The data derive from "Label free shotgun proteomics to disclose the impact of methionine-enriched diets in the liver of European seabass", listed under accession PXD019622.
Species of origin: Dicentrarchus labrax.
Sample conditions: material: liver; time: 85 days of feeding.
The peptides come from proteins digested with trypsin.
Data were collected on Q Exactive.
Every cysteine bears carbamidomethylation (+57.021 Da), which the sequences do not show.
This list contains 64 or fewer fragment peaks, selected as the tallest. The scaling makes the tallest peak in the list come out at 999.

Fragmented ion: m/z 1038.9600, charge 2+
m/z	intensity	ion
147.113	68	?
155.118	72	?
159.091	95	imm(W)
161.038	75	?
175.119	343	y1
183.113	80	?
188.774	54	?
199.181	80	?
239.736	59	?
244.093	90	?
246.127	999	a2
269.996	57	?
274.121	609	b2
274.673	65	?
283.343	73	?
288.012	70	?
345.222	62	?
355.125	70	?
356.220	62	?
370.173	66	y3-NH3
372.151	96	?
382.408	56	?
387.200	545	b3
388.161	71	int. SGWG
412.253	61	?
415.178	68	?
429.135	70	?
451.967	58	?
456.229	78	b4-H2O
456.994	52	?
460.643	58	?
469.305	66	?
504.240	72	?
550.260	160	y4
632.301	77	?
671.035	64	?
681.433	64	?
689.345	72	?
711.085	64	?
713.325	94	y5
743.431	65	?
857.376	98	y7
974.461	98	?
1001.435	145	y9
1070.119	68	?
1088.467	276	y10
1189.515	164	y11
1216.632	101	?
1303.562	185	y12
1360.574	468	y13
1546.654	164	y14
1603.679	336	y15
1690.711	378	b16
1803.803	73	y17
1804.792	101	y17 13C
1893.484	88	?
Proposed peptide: CLISGWGNTSGSGSYYPDR
Est. probability: 99%
Modifications: only the fixed ones
Mass error: +2.3 ppm
Matched intensity: 69%
Cleavages seen: 14 of 18
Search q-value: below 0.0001
Precursor neutral mass: 2075.905 Da